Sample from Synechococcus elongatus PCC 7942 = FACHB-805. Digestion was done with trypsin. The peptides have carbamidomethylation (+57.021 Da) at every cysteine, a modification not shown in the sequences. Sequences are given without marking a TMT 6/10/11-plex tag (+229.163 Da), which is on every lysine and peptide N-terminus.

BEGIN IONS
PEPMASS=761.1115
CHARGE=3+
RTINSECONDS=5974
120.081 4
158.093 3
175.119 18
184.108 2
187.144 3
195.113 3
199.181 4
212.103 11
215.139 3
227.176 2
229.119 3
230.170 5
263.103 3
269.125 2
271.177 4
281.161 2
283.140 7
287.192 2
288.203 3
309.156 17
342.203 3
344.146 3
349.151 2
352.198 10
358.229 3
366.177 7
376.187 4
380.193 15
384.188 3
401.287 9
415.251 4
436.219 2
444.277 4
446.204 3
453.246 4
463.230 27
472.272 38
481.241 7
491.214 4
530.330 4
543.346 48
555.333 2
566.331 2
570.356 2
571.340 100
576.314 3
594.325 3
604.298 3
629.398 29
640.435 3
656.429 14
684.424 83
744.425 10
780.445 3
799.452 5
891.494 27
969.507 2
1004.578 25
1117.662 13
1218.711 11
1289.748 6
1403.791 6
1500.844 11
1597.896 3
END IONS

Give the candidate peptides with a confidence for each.
GAGGVIPPNATLIFDVELIR
Reliability: almost certain, 99%
Runners-up: -

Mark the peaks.
120.081  imm F
158.093  y1-NH3+
175.119  y1+
184.108  PN-CO internal
187.144  TL-CO internal
195.113  PP internal
199.181  LI-CO internal
212.103  PN internal
215.139  TL internal
227.176  LI internal
229.119  VE internal
230.170  whole tag
263.103  FD internal
271.177  y2-NH3+
283.140  PNA internal
287.192  b1+
288.203  y2+
309.156  PPN internal
342.203  VEL internal
344.146  DVE internal
358.229  b2+
376.187  IFD internal
380.193  PPNA internal
384.188  PNAT internal
401.287  y3+
415.251  b3+
444.277  a4+
472.272  b4+
481.241  PPNAT internal
491.214  FDVE internal
530.330  y4+
543.346  a5+
571.340  b5+
594.325  PPNATL internal
629.398  y5+
656.429  a6+
684.424  b6+
744.425  y6+
799.452  y14++
891.494  y7+
1004.578  y8+
1117.662  y9+
1218.711  y10+
1289.748  y11+
1403.791  y12+
1500.844  y13+
1597.896  y14+

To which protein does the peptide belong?
Peptidyl-prolyl cis-trans isomerase (Synpcc7942_2354, Q31KN5), residues 152 to 171.

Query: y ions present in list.
y1, y2, y3, y4, y5, y6, y7, y8, y9, y10, y11, y12, y13 and y14.